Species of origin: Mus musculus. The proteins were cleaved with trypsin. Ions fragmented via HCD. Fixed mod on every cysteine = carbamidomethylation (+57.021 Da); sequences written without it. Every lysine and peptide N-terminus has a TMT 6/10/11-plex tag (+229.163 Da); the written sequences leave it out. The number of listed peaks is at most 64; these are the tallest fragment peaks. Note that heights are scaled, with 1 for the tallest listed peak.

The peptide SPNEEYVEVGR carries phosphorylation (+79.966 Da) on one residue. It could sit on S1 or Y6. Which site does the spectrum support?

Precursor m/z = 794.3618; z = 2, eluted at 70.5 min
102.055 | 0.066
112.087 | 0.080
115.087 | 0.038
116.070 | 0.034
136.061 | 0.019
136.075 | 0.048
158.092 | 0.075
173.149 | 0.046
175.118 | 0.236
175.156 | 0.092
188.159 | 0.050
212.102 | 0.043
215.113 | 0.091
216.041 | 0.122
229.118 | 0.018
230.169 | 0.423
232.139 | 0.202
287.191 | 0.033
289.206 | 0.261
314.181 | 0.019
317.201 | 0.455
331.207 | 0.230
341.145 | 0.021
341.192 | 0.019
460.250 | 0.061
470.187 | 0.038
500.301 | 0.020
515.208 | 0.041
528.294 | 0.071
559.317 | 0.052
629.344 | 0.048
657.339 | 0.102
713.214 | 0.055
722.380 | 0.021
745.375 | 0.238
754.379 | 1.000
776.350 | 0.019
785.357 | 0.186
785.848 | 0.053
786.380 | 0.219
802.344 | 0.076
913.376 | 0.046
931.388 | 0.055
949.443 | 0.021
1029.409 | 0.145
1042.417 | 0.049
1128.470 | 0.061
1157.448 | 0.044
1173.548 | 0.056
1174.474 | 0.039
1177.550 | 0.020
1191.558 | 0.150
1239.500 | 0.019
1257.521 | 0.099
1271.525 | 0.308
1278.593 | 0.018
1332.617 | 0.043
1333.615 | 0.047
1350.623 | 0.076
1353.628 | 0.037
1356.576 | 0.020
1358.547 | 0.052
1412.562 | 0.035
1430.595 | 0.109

Modification site Y6, peptide SPNEEY[+79.9663]VEVGR. The ions b1 at 317.201, b5 at 786.380 and y10 at 1271.525 fit Y6 and not S1.

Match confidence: 0.99
Assigned peaks:
imm. E	102.055
imm. R-NH3	112.087
imm. Y	136.075
y1-NH3	158.092
y1	175.118
internal PN	212.102
y2-NH3	215.113
imm. Y(ph)	216.041
internal VE	229.118
whole tag	230.169
y2	232.139
a1	289.206
y3-NH3	314.181
b1	317.201
y3	331.207
internal PNE	341.145
y4	460.250
internal PNEE	470.187
a3	500.301
b3	528.294
y5	559.317
a4	629.344
b4	657.339
internal PNEEY[+79.9663]	713.214
p-H3PO4++	745.375
p-H2O++	785.357
p-NH3++	785.848
b5	786.380
y6	802.344
y7-H2O	913.376
y7	931.388
b6	1029.409
y8-H2O	1042.417
b7	1128.470
y9-NH3	1157.448
y9	1174.474
b8-H2O	1239.500
b8	1257.521
y10	1271.525
b9	1356.576